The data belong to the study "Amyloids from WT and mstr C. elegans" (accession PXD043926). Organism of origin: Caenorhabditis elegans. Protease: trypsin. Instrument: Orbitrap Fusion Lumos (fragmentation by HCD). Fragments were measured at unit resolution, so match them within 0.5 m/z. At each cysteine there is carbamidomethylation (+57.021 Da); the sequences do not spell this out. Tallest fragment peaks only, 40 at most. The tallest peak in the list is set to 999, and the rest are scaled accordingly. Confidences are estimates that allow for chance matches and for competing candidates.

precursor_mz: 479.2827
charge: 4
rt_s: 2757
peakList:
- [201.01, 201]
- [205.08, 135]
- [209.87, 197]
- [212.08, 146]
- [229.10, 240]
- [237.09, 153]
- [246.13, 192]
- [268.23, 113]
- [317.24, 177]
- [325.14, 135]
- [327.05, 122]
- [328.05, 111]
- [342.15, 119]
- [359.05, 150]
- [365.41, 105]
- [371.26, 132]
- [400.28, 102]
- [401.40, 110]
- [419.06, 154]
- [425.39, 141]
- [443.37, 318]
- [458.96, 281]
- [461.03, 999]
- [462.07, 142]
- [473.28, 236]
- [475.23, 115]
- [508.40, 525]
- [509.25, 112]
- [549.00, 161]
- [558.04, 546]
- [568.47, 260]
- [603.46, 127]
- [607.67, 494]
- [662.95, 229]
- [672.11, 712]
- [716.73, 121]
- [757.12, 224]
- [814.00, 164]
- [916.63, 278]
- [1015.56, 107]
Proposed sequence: GVMNAVEVVVAELKKISK
Reliability: 99%
Close rivals: none
Bond coverage: 11 of 17
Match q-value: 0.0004
Peak annotations: 359.05 = y6^2+, 458.96 = y8^2+, 473.28 = b5, 475.23 = y4, 508.40 = y9^2+, 549.00 = y10-H2O^2+, 558.04 = y10^2+, 603.46 = y5, 607.67 = y11^2+, 672.11 = y12^2+, 716.73 = y6, 757.12 = y14^2+, 814.00 = y15^2+, 916.63 = y8, 1015.56 = y9